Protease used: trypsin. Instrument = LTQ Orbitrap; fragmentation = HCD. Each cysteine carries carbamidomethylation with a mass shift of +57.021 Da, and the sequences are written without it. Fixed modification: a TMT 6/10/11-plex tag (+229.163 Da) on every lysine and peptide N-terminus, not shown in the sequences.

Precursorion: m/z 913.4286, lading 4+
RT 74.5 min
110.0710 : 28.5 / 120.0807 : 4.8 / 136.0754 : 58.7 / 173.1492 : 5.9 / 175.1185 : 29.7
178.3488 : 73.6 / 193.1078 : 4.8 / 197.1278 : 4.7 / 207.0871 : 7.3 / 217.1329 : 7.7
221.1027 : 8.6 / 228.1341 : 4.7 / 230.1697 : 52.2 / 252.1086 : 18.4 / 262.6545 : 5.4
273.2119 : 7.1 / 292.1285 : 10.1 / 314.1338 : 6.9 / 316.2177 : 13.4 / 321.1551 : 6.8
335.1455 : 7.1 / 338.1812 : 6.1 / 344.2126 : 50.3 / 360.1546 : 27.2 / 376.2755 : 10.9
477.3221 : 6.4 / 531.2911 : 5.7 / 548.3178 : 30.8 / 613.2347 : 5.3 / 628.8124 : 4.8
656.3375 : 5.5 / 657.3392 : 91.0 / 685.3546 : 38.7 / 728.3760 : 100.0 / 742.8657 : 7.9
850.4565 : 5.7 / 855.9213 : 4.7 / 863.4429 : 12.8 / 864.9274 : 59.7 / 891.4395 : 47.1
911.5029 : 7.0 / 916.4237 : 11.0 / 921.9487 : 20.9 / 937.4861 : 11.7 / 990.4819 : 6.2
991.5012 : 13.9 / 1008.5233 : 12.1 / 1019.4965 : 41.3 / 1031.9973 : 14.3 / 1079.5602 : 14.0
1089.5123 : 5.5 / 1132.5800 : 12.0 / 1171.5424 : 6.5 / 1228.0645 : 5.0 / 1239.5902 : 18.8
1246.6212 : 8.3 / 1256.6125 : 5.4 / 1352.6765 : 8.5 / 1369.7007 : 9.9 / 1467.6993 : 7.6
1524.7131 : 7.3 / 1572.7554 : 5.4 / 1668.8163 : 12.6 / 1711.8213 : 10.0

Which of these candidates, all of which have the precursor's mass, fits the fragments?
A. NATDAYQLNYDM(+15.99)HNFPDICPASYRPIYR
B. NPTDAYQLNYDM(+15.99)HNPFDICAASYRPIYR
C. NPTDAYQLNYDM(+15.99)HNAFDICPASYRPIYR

Choice B (NPTDAYQLNYDM(+15.99)HNPFDICAASYRPIYR).

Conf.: 0.99
Matched peaks:
110.0710,imm(H)
120.0807,imm(F)
136.0754,imm(Y)
175.1185,y1
228.1341,int(LN)
230.1697,tag ion
252.1086,int(HN)
292.1285,int(YQ)
314.1338,int(PTD)
316.2177,a1
321.1551,y2-NH3
338.1812,y2
344.2126,b1
360.1546,int(PFD)
531.2911,y4-NH3
548.3178,y4
628.8124,y10²⁺
657.3392,b4
685.3546,y11²⁺
728.3760,b5
742.8657,y12²⁺
850.4565,y6-NH3
855.9213,y14-H2O²⁺
863.4429,a6
864.9274,y14²⁺
891.4395,b6
921.9487,y15²⁺
937.4861,y7-NH3
990.4819,y16²⁺
991.5012,a7
1008.5233,y8-NH3
1019.4965,b7
1079.5602,y9-NH3
1132.5800,b8
1239.5902,y10-NH3
1246.6212,b9
1256.6125,y10
1352.6765,y11-NH3
1369.7007,y11
1467.6993,y12-NH3
1524.7131,b11
1711.8213,y14-NH3